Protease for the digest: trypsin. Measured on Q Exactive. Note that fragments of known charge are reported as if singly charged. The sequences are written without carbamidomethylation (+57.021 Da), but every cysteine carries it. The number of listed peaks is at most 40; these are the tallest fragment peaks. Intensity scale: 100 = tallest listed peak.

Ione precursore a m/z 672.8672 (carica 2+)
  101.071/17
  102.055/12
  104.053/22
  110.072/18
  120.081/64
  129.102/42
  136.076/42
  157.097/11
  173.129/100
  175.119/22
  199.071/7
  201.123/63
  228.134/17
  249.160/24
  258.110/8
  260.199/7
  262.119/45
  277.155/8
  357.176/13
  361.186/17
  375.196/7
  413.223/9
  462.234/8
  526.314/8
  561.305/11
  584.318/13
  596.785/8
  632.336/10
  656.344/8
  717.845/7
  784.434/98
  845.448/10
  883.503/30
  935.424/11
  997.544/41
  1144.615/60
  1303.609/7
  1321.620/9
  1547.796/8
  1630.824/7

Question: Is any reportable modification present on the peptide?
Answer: Negative.

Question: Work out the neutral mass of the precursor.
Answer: 1343.720 Da, obtained as 2 × (m/z − 1.00728).

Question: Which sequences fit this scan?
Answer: TVFNVISYVFR
Probability: 99%

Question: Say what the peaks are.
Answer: y1 (175.12); y4 (584.32); y6 (784.43); y7 (883.50); y8 (997.54); y9 (1144.62); b2 (201.12); b4 (462.23); b5 (561.31); a2 (173.13); int. FN (262.12); int. VFN (361.19); Imm-F (120.08); Imm-Y (136.08)